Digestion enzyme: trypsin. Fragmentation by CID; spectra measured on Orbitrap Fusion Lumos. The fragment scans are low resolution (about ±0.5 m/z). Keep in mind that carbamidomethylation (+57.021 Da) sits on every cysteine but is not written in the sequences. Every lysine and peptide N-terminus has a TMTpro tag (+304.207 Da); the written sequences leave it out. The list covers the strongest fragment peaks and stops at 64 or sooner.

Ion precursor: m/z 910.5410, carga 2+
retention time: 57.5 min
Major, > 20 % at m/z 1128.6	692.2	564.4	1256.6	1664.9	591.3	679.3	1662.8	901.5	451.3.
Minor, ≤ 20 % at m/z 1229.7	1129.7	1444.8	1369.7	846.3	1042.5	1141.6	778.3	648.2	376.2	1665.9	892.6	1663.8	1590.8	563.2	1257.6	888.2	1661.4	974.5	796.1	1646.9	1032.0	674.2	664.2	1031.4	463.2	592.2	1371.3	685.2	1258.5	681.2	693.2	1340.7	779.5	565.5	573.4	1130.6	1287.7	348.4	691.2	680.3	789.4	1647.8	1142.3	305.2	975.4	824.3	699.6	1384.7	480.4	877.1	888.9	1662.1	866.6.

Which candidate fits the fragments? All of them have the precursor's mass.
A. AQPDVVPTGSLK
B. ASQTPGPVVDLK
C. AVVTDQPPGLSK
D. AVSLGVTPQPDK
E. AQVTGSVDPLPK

ASQTPGPVVDLK, listed as B.

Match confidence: almost certain
Peaks accounted for: 376.2 = b1, 451.3 = y1, 463.2 = b2, 563.2 = a3, 564.4 = y2, 565.5 = y2+i, 573.4 = b3-18, 591.3 = b3, 592.2 = b3+i, 664.2 = a4, 674.2 = b4-18, 679.3 = y3, 680.3 = y3+i, 692.2 = b4, 693.2 = b4+i, 778.3 = y4, 779.5 = y4+i, 789.4 = b5, 846.3 = b6, 901.5 = precursor-18^2, 974.5 = y6, 975.4 = y6+i, 1042.5 = b8, 1128.6 = y8, 1129.7 = y8+i, 1141.6 = b9, 1229.7 = y9, 1256.6 = b10, 1257.6 = b10+i, 1340.7 = y10-17, 1369.7 = b11, 1444.8 = y11